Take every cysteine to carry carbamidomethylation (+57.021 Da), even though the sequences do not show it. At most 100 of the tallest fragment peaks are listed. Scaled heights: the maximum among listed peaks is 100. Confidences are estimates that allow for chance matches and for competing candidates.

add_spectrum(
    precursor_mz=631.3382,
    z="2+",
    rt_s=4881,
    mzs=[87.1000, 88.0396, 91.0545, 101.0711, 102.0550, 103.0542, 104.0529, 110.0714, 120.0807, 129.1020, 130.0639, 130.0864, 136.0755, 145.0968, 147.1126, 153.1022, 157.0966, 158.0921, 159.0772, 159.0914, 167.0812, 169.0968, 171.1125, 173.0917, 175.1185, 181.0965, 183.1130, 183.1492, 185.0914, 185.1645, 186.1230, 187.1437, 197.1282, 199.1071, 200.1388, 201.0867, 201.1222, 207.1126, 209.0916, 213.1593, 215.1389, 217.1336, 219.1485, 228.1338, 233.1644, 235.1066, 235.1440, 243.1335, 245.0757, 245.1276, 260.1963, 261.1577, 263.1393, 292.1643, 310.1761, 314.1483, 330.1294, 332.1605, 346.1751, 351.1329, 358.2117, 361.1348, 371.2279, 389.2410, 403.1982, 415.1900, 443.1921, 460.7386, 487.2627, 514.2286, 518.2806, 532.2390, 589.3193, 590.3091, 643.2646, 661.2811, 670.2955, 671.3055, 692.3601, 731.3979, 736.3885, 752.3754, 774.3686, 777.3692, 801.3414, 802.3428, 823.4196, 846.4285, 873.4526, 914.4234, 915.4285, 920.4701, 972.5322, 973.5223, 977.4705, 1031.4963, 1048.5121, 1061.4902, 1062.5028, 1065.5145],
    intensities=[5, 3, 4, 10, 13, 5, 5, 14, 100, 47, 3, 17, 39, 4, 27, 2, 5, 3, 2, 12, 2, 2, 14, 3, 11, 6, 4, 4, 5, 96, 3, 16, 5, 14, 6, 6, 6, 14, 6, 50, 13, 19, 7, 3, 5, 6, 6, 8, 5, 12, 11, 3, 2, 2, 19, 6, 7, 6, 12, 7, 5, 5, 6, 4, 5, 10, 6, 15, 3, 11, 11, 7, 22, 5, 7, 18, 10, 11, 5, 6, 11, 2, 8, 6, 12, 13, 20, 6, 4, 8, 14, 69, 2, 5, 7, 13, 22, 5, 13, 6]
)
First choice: VIEPSFAEEIK
Probability correct: 0.99
Lower-ranked matches: -
Error: +1.3 ppm | Bonds covered: 9 of 10 | Order not fixed by the main ion series: V1-I2
Ions assigned: 147.11 -> y1, 260.20 -> y2, 389.24 -> y3, 518.28 -> y4, 589.32 -> y5, 736.39 -> y6, 823.42 -> y7, 920.47 -> y8, 460.74 -> y8 2+, 213.16 -> b2, 129.10 -> y1-H2O, 130.09 -> y1-NH3, 371.23 -> y3-H2O, 1031.50 -> y9-H2O, 185.16 -> a2, 157.10 -> internal PS-CO, 167.08 -> internal PS-H2O, 173.09 -> internal AE-CO, 185.09 -> internal PS, 201.09 -> internal AE, 207.11 -> internal SF-CO, 215.14 -> internal IE-CO, 235.11 -> internal SF, 243.13 -> internal IE, 314.15 -> internal PSF-H2O, 330.13 -> internal AEE, 332.16 -> internal PSF, 403.20 -> internal PSFA, 532.24 -> internal PSFAE, 661.28 -> internal PSFAEE, 102.06 -> imm E, 120.08 -> imm F
Probable co-eluting peptide: TPFLMSGTDYK [z=2] - 199.11 -> b2, 310.18 -> y2, 346.18 -> b3, 801.34 -> y7, 914.42 -> y8, 1061.49 -> y9

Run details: Derived from Mytilus edulis. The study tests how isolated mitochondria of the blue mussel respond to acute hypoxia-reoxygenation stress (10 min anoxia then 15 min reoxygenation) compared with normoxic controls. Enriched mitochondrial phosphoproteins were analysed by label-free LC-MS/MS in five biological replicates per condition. Sample details: material: digestive gland mitochondria; extract: phosphoprotein enrichment; treatment: hypoxia-reoxygenation (10 min anoxia, 15 min reoxygenation). Digestion enzyme: trypsin. Acquired on Q Exactive.